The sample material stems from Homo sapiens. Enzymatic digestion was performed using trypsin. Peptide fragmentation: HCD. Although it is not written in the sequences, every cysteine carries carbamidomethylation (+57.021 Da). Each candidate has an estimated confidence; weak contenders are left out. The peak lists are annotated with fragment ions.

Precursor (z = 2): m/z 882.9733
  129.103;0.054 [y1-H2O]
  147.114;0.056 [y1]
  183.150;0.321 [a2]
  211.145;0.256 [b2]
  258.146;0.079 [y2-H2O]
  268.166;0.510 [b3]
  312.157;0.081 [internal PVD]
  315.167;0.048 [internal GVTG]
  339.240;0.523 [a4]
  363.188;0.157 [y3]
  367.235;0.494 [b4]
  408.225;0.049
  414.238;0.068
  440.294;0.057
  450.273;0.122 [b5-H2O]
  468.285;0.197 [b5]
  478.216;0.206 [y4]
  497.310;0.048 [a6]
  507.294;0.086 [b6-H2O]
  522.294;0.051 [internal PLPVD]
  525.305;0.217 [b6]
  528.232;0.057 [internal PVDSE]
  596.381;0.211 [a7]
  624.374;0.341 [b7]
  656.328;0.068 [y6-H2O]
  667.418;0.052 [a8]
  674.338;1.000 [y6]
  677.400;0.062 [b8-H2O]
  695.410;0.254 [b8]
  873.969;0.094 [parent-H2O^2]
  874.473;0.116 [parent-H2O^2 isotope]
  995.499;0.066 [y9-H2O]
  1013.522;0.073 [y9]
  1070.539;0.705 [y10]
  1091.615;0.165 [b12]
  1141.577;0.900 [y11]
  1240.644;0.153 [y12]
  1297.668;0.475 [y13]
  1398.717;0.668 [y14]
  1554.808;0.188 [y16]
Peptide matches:
1) PLGVTGVAGEPLPVDSEK (confidence 99%)
Formula: C78H129N19O27
Precursor mass error: +0.9 ppm
Explained intensity: 98%
Backbone bonds with an ion: 12 of 17
From protein: DNA polymerase beta (POLB, P06746)
Location: 300-317
Taxon: Homo sapiens
Order taken from the database: P1-L2, E10-L12, P13-V14, S16-E17